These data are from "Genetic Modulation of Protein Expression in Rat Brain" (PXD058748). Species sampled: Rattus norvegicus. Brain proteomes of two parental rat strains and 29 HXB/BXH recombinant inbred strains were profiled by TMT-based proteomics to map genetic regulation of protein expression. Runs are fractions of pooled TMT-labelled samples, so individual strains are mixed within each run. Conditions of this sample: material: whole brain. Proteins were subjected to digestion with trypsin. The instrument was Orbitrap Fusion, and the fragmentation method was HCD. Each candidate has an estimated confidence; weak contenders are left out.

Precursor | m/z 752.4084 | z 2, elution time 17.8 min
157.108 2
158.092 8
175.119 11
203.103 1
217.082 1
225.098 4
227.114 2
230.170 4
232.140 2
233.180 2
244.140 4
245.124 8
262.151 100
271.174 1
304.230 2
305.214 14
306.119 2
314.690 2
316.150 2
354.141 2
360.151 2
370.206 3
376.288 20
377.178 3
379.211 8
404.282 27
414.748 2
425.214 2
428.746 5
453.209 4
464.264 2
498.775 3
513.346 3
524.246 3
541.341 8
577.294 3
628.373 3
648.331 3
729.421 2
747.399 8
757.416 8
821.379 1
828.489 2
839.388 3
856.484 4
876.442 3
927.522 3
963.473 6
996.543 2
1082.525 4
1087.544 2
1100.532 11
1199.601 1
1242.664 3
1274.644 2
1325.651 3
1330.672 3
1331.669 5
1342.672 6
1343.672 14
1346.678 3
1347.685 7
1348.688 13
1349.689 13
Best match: (tmtpro)-VHSEVASLDSR, probability 99%
Chemical formula: C57[13C]7H107N17[15N]2O22 | Error: +0.6 ppm | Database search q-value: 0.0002 | Source protein: Acyl-CoA thioesterase 9 (Acot9, F7ETS0) | Residues: 379-389 | Neutral mass: 1502.802 Da | Order not fixed by the main ion series: S7-L8
Explained peaks:
  157.108 y1-18
  158.092 y1-17
  175.119 y1
  217.082 int(SE)
  225.098 int(HS)
  244.140 y2-18
  245.124 y2-17
  262.151 y2
  305.214 tag ion
  316.150 int(SEV)
  354.141 int(HSE)
  360.151 y3-17
  376.288 a1
  377.178 y3
  404.282 b1
  428.746 b5^2
  453.209 int(HSEV)
  464.264 b6^2
  498.775 b7-18^2
  513.346 a2
  541.341 b2
  577.294 y5
  628.373 b3
  648.331 y6
  729.421 a4
  747.399 y7
  757.416 b4
  828.489 a5
  856.484 b5
  876.442 y8
  927.522 b6
  963.473 y9
  996.543 b7-18
  1082.525 y10-18
  1100.532 y10
  1242.664 b9